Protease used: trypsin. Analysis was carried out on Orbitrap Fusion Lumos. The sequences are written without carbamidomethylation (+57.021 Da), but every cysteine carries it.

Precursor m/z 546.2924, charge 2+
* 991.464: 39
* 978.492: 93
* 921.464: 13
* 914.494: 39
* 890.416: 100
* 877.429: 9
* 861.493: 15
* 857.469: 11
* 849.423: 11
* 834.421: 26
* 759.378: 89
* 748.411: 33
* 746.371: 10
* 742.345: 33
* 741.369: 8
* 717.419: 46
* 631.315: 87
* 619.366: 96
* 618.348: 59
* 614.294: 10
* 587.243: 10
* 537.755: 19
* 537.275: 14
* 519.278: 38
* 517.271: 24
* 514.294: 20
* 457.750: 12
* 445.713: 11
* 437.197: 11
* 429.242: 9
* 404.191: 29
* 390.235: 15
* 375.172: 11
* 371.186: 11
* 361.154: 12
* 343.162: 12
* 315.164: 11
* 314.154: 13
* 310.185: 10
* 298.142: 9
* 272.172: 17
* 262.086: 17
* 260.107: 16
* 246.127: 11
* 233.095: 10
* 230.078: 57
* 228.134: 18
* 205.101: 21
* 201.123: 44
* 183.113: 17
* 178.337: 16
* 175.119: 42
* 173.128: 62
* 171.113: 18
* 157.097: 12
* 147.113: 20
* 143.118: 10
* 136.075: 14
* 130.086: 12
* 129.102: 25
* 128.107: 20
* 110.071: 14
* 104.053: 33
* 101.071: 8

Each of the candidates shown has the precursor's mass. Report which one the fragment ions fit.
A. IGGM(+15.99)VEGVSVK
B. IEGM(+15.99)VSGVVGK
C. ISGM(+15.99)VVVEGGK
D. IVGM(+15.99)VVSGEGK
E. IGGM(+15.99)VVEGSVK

(E)
Per candidate, the matched b and y ions number 9 for A, 2 for B, 3 for C, 2 for D and 11 for E.

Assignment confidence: 99%
Peak labels: 104.053 imm(M), 129.102 y1-18, 130.086 y1-17, 143.118 a2, 147.113 y1, 171.113 b2, 228.134 b3, 262.086 internal GGM(+15.99), 361.154 internal GGM(+15.99)V, 375.172 b4, 390.235 y4, 514.294 precursor-64^2, 519.278 y5, 618.348 y6, 717.419 y7, 741.369 b8-18, 759.378 b8, 857.469 y9-64, 914.494 y10-64, 921.464 y9, 978.492 y10
Likely co-fragmented peptide: VTMQNLNDR, 2+, precursor 545.77. Ions: 175.119 y1, 201.123 b2, 404.191 y3, 517.271 y4, 631.315 y5, 890.416 y7, 991.464 y8